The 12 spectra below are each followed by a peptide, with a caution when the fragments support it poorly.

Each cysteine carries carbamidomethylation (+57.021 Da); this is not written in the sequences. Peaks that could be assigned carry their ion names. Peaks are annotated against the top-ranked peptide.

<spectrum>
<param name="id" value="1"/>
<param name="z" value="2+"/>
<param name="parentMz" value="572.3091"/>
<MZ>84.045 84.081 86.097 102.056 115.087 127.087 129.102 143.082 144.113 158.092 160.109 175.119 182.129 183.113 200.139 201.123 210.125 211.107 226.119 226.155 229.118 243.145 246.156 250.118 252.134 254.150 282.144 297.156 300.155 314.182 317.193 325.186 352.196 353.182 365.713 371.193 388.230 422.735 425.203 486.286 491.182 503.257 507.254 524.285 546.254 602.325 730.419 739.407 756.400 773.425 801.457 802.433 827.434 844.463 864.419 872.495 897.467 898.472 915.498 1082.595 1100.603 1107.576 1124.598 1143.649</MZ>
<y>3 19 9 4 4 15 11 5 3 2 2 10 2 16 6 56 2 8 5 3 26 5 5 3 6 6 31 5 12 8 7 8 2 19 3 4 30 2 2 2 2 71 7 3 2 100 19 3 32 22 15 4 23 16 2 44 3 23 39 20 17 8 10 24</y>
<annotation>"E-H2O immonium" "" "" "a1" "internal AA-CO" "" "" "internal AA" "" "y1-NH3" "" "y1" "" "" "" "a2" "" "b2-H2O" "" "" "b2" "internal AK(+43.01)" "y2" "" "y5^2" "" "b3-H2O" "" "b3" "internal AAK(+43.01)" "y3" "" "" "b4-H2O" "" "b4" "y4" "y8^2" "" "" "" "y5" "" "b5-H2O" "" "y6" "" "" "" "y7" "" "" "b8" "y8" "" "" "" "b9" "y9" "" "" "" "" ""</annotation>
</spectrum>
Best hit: EVAAK(+43.01)VDAAAR
Estimated confidence: 90%
Chemical formula: C47H82N16O17
Explained intensity: 62%
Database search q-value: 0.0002
Order taken from the database: E1-V2

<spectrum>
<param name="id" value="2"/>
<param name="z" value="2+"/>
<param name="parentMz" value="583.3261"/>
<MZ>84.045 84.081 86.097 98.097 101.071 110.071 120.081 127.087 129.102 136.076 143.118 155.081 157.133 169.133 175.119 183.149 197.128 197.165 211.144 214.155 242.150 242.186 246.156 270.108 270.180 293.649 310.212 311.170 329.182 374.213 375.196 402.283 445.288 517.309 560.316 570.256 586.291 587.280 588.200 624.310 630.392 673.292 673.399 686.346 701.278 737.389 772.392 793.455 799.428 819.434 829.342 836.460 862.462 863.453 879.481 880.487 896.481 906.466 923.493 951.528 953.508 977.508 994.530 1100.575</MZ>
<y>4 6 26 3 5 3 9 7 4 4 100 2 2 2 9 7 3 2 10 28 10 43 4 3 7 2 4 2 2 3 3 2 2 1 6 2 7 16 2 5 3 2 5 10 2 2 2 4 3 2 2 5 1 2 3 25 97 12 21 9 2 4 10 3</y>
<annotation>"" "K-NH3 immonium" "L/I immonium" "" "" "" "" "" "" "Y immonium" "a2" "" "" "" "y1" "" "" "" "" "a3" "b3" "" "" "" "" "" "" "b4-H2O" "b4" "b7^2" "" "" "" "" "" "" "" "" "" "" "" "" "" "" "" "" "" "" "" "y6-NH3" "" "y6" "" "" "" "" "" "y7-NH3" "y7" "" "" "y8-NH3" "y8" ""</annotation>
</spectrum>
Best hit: GIASVRYDKR isolated at M+1
Estimated confidence: 85%
Chemical formula: C50H85N17O15
Explained intensity: 41%
Order taken from the database: G1-I2, V5-Y7, D8-K9

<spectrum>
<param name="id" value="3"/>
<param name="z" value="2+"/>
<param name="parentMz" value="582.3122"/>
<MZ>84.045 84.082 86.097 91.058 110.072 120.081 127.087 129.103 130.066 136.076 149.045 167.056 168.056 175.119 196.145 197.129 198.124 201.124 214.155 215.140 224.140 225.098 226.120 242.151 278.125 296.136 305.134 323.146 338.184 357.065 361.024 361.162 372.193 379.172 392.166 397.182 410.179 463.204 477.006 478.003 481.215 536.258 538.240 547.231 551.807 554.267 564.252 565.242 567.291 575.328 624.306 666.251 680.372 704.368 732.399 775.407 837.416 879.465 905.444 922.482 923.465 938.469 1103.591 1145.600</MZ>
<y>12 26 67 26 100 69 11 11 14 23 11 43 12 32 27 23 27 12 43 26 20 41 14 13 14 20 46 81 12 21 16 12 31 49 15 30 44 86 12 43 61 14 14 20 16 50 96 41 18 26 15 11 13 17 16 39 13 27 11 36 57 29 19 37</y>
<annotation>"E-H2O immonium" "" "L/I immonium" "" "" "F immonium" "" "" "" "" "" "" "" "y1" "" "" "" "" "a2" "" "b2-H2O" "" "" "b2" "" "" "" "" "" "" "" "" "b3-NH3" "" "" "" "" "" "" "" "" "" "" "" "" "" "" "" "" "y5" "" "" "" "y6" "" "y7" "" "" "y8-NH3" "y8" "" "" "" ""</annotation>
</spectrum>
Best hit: QLFAEGK(+43.01)ATR
Estimated confidence: 75%

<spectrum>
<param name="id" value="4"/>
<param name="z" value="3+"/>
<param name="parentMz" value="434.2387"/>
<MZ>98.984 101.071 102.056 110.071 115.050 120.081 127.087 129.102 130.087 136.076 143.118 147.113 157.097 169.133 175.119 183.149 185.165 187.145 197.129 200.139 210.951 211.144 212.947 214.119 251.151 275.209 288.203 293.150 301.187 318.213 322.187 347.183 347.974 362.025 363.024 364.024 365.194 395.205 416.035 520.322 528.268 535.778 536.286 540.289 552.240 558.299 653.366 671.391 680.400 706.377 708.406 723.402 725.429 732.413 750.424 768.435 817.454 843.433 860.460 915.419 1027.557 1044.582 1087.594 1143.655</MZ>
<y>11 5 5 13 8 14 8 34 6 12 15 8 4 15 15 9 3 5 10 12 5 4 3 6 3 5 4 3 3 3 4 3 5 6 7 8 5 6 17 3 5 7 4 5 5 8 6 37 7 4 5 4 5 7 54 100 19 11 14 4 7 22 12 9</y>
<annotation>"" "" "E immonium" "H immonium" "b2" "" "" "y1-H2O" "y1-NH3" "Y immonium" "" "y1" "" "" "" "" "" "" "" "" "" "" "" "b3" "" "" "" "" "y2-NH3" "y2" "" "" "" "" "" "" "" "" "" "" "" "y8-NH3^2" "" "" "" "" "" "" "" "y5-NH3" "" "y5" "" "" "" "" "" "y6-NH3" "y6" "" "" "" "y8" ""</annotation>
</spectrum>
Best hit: GGVNIHYLEK(+43.01)K
Estimated confidence: 90%
Chemical formula: C58H93N17O17
Explained intensity: 22%
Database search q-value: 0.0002
From protein: Biotin carboxylase (accC, P37798)
Order taken from the database: N4-I5, Y7-E9

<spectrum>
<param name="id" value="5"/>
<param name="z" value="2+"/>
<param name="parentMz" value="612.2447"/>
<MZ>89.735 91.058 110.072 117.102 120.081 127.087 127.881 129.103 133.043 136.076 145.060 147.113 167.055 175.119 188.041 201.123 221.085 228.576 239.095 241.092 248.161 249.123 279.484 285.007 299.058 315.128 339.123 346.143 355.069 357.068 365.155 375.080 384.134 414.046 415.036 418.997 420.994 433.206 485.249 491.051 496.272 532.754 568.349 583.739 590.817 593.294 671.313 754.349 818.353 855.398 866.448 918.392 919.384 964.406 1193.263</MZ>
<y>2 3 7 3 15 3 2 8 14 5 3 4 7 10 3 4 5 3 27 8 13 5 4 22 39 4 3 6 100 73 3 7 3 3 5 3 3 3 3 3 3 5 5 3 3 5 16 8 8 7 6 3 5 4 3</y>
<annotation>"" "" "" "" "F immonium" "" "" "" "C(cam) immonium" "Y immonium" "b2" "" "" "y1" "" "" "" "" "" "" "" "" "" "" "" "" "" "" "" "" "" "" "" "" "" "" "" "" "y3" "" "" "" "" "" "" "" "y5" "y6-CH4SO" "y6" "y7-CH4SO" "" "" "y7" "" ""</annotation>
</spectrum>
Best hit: SGCTM(+15.99)GEYFR
Estimated confidence: 90%
Chemical formula: C50H74N14O18S2
Explained intensity: 18%
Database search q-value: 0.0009
From protein: ATP synthase subunit alpha (atpA, Q9HT18)
Order taken from the database: S1-G2, G6-E7, Y8-F9

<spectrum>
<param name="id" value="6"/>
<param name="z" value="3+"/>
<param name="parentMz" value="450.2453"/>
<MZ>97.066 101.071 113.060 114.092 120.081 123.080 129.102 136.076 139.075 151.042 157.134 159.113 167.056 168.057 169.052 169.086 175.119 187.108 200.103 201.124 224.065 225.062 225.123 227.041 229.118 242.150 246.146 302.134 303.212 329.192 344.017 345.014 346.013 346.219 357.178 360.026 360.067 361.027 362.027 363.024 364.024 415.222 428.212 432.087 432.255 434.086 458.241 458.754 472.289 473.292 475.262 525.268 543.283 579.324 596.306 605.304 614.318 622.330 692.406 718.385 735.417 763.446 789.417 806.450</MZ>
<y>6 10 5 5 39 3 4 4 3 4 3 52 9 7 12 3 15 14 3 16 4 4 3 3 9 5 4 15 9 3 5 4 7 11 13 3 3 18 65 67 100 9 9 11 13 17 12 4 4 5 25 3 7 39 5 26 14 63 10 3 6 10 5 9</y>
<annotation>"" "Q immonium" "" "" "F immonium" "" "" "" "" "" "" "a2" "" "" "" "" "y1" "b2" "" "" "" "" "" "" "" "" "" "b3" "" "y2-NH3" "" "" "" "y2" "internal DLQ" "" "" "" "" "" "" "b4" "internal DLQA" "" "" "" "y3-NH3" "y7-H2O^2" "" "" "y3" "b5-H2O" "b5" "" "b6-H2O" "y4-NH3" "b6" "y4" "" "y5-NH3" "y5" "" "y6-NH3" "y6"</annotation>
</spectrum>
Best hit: SVDLQALFEK(+43.01)R
Estimated confidence: 90%
Chemical formula: C59H97N17O19
Explained intensity: 42%
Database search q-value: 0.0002
From protein: N-acetyl-gamma-glutamyl-phosphate reductase (argC, Q9I5Q9)
Order taken from the database: S1-V2

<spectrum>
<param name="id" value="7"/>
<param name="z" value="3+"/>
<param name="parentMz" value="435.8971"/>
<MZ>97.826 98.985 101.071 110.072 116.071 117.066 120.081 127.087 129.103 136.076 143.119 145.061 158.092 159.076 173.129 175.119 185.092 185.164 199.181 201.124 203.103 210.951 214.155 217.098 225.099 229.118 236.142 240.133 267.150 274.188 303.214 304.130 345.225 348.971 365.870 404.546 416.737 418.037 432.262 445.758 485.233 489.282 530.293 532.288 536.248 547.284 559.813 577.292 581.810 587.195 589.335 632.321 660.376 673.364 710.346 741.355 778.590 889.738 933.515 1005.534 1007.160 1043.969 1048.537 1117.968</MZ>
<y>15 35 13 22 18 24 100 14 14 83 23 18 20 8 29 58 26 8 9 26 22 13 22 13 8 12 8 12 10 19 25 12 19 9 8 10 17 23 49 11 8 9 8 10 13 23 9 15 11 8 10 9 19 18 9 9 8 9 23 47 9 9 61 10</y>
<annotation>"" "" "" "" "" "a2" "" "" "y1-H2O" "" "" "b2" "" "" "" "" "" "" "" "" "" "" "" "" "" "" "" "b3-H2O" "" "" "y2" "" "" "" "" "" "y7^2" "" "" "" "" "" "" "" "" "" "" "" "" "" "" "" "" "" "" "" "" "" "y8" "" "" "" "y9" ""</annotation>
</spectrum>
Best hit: GSLDTSGVK(+43.01)DRK
Estimated confidence: 90%
Chemical formula: C52H92N18O21
Explained intensity: 16%
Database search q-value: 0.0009
From protein: Small ribosomal subunit protein uS12 (rpsL, Q9HWD0)
Order taken from the database: G1-S2, S6-D10, R11-K12

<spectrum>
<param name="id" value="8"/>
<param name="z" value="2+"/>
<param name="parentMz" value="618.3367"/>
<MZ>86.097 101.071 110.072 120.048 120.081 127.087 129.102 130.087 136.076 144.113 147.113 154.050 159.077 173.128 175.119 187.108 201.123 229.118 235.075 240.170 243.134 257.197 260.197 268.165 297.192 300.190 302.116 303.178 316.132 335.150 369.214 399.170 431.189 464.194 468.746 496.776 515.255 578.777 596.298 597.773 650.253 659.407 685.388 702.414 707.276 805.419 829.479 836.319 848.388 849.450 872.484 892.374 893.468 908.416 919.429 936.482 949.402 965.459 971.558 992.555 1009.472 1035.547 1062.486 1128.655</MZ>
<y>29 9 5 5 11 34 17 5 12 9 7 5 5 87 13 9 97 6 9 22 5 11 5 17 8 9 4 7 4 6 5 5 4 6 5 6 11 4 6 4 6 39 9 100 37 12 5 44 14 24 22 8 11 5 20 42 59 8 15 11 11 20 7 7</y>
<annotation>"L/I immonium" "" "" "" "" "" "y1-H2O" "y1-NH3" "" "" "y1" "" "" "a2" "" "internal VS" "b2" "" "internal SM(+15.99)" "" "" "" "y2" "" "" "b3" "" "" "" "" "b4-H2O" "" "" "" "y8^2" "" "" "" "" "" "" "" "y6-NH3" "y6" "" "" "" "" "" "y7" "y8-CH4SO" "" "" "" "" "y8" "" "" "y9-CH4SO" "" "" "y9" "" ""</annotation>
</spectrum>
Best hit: TVVSM(+15.99)PSSK(+43.01)LK
Estimated confidence: 90%
Chemical formula: C52H94N14O18S
Explained intensity: 48%
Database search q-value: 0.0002
From protein: Small ribosomal subunit protein uS8 (rpsH, Q9HWE9)
Order taken from the database: T1-V2, P6-K9

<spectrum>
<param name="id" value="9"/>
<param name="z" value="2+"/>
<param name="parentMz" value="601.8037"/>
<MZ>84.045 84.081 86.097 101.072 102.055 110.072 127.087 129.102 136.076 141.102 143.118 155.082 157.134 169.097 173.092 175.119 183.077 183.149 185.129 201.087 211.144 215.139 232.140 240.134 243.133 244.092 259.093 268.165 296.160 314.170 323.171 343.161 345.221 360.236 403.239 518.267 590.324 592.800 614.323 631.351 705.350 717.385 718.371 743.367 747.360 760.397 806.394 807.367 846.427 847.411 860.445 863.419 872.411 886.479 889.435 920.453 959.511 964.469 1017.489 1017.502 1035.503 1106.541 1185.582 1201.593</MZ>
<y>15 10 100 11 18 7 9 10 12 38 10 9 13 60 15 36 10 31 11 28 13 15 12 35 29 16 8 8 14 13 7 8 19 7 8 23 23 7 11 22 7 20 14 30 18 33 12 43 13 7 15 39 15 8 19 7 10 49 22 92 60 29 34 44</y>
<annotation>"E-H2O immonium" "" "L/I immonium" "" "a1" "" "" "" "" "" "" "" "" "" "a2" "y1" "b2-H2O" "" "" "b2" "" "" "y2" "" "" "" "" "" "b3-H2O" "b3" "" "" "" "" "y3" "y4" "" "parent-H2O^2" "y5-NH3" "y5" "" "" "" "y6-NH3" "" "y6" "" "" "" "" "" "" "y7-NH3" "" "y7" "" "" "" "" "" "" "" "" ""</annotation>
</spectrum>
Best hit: EALEELDK(+43.01)GR
Estimated confidence: 90%
Chemical formula: C49H83N15O20
Explained intensity: 31%
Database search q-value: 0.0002
From protein: Glutamine synthetase (glnA, Q9HU65)
Order taken from the database: E1-A2

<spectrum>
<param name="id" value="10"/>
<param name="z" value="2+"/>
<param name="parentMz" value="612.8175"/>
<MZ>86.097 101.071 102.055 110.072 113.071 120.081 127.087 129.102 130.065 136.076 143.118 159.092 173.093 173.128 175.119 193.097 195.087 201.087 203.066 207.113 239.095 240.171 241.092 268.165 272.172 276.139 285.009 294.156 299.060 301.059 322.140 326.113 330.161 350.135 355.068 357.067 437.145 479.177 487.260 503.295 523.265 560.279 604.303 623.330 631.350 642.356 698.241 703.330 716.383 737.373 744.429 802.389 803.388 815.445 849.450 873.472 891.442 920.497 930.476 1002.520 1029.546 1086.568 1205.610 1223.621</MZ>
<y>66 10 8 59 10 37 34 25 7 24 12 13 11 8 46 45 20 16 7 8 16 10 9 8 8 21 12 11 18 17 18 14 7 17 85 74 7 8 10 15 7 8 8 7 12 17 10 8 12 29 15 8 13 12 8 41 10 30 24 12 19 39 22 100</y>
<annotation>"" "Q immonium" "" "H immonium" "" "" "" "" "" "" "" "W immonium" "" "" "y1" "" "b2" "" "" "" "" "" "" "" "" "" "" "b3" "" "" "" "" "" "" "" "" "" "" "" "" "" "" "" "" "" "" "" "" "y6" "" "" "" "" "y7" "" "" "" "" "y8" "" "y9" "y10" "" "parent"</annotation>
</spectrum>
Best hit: HGVDVVQGWAR isolated at M+1
Estimated confidence: 99%
Chemical formula: C54H82N18O15
Explained intensity: 28%
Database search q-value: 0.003
From protein: Dihydrolipoyl dehydrogenase (lpdV, Q9I1L9)
Order taken from the database: V6-A10

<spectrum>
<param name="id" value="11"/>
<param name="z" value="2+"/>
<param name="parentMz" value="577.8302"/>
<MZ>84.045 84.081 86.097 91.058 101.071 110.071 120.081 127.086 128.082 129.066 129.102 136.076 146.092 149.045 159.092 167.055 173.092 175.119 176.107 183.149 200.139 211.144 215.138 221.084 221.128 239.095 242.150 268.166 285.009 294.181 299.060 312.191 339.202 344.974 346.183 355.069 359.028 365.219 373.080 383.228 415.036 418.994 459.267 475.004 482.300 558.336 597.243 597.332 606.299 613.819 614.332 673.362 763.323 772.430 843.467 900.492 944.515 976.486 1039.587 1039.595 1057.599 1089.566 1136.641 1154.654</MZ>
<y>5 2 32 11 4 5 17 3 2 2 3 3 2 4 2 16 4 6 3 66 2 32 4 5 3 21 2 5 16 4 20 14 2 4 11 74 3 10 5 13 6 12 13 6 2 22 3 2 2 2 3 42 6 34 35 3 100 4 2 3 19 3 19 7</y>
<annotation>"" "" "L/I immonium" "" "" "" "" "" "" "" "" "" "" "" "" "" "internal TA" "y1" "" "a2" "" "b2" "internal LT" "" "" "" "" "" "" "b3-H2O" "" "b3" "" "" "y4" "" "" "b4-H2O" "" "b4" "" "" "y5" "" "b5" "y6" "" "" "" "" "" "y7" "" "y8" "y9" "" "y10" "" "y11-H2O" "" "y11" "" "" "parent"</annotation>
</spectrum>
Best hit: PLTAVDVLGGGR
Estimated confidence: 99%
Chemical formula: C50H87N15O16
Explained intensity: 59%
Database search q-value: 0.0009
From protein: Phosphoribosylformylglycinamidine synthase (purL, Q9HXN2)
Order taken from the database: none

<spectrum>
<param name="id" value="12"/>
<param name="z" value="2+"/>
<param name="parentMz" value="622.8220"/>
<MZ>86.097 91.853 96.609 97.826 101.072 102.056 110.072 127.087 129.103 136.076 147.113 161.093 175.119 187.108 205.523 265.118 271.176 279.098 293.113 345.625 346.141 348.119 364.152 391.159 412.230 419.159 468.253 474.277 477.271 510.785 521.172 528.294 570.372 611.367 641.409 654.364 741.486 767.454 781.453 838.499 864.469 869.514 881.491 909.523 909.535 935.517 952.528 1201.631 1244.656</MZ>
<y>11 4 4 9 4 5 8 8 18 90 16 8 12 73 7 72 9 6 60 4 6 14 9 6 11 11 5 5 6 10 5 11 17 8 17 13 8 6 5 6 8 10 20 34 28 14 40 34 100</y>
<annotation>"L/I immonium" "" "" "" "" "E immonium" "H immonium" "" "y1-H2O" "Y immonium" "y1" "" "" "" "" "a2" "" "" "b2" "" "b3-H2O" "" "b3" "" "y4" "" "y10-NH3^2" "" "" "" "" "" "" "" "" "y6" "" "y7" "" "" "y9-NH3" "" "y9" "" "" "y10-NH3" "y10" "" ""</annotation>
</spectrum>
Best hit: YEAGGIAK(+43.01)HGAK
Estimated confidence: 85%
Chemical formula: C54H85N17O17
Explained intensity: 46%
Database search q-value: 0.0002
Order taken from the database: Y1-E2, A7-K8, H9-A11

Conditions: Material from Pseudomonas aeruginosa BWHPSA046 was analysed. The digestion used trypsin. MS used: Q Exactive Plus. These are deconvoluted peaks, so an ion of higher charge, the precursor included, can appear at its 1+ m/z.